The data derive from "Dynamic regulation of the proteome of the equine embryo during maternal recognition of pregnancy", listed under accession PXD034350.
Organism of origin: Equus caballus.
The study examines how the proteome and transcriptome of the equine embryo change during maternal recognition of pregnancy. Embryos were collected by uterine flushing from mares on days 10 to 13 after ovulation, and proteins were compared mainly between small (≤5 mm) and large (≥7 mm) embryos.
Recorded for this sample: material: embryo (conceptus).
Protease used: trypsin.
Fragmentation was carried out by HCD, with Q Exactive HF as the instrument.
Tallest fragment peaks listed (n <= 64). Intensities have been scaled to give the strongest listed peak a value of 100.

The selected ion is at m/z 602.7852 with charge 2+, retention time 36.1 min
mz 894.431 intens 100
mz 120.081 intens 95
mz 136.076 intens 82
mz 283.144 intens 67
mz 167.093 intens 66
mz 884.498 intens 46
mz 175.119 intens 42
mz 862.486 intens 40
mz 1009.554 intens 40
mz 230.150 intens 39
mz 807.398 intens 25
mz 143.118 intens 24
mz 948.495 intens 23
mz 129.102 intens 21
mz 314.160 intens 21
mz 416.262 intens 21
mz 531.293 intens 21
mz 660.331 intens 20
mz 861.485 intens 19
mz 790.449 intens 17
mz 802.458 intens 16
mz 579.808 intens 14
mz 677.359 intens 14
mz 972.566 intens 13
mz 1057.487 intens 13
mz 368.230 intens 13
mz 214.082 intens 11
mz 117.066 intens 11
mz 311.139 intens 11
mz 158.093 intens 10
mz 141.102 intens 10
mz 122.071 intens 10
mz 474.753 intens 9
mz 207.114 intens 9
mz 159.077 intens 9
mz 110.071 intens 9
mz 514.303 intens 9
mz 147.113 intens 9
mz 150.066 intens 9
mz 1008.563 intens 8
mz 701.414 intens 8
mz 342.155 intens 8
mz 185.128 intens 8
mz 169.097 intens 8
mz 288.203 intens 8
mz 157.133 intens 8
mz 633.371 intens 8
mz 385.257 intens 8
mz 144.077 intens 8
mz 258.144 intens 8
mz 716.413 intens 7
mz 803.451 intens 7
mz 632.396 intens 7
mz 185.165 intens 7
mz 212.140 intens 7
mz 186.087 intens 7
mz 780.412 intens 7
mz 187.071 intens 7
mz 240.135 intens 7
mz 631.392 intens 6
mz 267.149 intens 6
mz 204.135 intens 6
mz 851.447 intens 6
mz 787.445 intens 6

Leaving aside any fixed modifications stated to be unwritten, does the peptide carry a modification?
No modification to report.

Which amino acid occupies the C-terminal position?
Arginine (R).

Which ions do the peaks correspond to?
175.12 -> y1+ +R | 288.20 -> y2+ +L | 416.26 -> y3+ +Q | 531.29 -> y4+ +D | 660.33 -> y5+ +E | 807.40 -> y6+ +F | 894.43 -> y7+ +S | 1057.49 -> y8+ +Y | 311.14 -> b2+ +FY | 158.09 -> y1-NH3+ | 283.14 -> a2+ | 120.08 -> Imm-F | 136.08 -> Imm-Y

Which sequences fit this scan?
FYSFEDQLR 99%

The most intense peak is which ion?
That peak, m/z 894.431, is y7+: the last 7 residues (SFEDQLR), charge 1+.

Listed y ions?
y1, y2, y3, y4, y5, y6, y7 and y8.

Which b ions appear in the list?
b2.